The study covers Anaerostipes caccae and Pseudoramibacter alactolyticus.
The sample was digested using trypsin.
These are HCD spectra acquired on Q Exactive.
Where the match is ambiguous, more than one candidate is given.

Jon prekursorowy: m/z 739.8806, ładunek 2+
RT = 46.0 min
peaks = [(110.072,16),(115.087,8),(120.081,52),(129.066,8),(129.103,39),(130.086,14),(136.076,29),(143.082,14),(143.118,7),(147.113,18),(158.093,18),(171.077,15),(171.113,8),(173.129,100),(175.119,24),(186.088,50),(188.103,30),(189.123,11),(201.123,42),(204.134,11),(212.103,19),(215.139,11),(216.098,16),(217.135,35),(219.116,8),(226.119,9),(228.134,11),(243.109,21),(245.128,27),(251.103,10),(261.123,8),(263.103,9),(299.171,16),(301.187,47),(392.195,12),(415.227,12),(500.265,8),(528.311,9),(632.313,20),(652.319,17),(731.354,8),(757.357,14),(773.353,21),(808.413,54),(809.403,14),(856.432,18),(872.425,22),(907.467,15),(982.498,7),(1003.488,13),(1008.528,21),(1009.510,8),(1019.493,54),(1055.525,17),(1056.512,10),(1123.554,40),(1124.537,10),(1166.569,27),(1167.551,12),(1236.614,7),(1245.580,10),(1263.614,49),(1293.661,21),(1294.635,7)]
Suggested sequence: NAGLDTVGVSWGFR (confidence 90%)
Theoretical neutral mass: 1477.7314 Da
Share of listed intensity explained: 25%
Backbone bonds with an ion: 7 of 13
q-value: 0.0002
Taxon: Anaerostipes caccae
Explained peaks: y(7) 808.41, F immonium 120.08, b(2) 186.09, y(10) 1123.55, y(1) 175.12, b(3) 243.11, y(12) 1293.66, y(9) 1008.53, a(2) 158.09, y(5) 652.32, p-NH3 2+ 731.35